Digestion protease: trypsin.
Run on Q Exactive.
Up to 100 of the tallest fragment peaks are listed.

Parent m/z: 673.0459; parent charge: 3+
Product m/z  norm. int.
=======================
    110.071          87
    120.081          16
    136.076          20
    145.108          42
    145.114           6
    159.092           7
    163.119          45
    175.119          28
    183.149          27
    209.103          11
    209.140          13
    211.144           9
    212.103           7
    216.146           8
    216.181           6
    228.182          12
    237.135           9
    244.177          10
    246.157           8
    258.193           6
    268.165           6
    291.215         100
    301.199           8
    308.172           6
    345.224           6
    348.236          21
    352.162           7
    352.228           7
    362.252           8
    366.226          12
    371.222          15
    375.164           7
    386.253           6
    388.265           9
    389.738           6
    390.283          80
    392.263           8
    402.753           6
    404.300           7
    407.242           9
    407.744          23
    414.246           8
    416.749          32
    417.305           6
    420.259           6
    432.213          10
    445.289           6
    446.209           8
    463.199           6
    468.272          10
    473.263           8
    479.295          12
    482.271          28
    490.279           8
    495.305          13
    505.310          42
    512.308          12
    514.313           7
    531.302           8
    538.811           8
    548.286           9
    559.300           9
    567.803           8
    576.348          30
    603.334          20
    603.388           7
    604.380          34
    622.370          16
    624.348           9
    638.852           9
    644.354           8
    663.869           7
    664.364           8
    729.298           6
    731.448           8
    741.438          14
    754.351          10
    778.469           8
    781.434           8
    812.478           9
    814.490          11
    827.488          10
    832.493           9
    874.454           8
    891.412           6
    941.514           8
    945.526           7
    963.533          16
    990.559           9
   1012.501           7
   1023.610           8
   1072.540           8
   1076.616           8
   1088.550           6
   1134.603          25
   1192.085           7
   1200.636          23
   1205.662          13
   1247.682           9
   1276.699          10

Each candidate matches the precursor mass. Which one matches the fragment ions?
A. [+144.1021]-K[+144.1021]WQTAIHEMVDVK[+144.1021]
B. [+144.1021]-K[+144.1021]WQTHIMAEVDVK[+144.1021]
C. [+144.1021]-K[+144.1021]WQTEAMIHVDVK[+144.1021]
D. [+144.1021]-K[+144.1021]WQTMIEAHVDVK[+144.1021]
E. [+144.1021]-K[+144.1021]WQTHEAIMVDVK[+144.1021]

D, i.e. [+144.1021]-K[+144.1021]WQTMIEAHVDVK[+144.1021]. For the b and y ions, the match counts are 10 for A, 10 for B, 14 for C, 22 for D and 10 for E.

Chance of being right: 0.99
Matched peaks: y1 = 291.215; y2 = 390.283; y3 = 505.310; y4 = 604.380; y5 = 741.438; y5(2+) = 371.222; y6 = 812.478; y7 = 941.514; b1 = 417.305; b2 = 603.388; b3 = 731.448; b3(2+) = 366.226; b4 = 832.493; b4(2+) = 416.749; b5 = 963.533; b5(2+) = 482.271; b6 = 1076.616; b6(2+) = 538.811; b7 = 1205.662; b7(2+) = 603.334; b8 = 1276.699; b8(2+) = 638.852; b4-H2O = 814.490; b4-H2O(2+) = 407.744; b5-H2O = 945.526; b5-H2O(2+) = 473.263; internal AH = 209.103; internal HV-CO = 209.140; internal HV = 237.135; internal AHV = 308.172; internal HVD = 352.162; Imm-H = 110.071; Imm-W = 159.092; whole tag = 145.108